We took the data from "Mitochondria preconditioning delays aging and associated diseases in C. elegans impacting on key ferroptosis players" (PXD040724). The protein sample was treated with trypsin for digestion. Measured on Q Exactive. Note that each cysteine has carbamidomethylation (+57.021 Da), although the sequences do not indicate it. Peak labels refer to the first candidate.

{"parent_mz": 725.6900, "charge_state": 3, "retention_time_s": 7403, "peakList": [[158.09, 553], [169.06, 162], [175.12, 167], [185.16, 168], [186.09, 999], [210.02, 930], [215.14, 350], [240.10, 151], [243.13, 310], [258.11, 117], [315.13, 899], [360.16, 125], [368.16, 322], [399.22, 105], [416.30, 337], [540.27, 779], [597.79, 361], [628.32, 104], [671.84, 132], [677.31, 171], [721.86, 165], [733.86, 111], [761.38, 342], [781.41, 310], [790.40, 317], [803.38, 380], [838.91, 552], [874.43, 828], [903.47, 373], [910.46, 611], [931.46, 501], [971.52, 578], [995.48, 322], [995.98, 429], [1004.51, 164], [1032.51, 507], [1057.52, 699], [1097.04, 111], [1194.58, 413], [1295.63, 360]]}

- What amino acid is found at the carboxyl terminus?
  Arginine (R).

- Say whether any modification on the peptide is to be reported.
  No.

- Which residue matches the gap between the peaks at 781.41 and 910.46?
  For a gap of 129.05, the match is glutamate (E), with residue mass 129.04.

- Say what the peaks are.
  158.09 a2+; 169.06 b2-NH3+; 175.12 y1+; 186.09 b2+; 215.14 int(EL-CO); 243.13 int(EL); 315.13 b3+; 540.27 y4+; 597.79 y9++; 721.86 y11++; 781.41 y6+; 803.38 y12++; 838.91 y13++; 874.43 y14++; 910.46 y7+; 995.48 y16++; 995.98 y16++ M+1; 1057.52 y8+; 1194.58 y9+; 1295.63 y10+

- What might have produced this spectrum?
  NAELAAYFTHFELQPMHR
Probability: 0.99